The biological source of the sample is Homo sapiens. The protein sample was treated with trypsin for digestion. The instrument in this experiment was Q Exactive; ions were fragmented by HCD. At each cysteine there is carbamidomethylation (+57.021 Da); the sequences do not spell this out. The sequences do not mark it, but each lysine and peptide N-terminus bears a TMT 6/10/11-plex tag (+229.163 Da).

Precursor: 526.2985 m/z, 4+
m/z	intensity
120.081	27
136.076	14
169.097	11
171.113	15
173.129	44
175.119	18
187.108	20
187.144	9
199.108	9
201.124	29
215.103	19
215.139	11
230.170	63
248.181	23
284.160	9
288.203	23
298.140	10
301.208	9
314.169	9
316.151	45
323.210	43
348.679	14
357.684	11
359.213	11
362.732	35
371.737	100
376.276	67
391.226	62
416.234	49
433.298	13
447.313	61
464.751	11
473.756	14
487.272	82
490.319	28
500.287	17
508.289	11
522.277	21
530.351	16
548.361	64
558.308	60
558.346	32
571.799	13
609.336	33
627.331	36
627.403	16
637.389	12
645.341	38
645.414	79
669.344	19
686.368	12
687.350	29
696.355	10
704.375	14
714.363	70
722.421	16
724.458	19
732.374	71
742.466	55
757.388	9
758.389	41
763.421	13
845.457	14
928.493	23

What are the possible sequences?
* ADAASSLTVDVTPPTAK, probability 99%

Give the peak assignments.
m/z 376.28: y1
m/z 447.31: y2
m/z 548.36: y3
m/z 645.41: y4
m/z 323.21: y4(2+)
m/z 742.47: y5
m/z 371.74: y5(2+)
m/z 301.21: b1
m/z 416.23: b2
m/z 487.27: b3
m/z 558.31: b4
m/z 645.34: b5
m/z 732.37: b6
m/z 845.46: b7
m/z 530.35: y3-H2O
m/z 627.40: y4-H2O
m/z 724.46: y5-H2O
m/z 362.73: y5-H2O(2+)
m/z 627.33: b5-H2O
m/z 714.36: b6-H2O
m/z 928.49: b8-H2O
m/z 704.38: a6
m/z 171.11: TP-CO internal
m/z 173.13: SL-CO internal
m/z 187.11: VD-CO internal
m/z 187.14: LT-CO internal
m/z 199.11: TP internal
m/z 201.12: SL internal
m/z 215.10: VD internal
m/z 215.14: LT internal
m/z 298.14: TVD-H2O internal
m/z 314.17: VDV internal
m/z 316.15: TVD internal
m/z 230.17: cleaved tag

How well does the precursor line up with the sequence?
The theoretical value, m/z 526.2991, yields a relative error of -1.1 ppm.

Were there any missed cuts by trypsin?
No.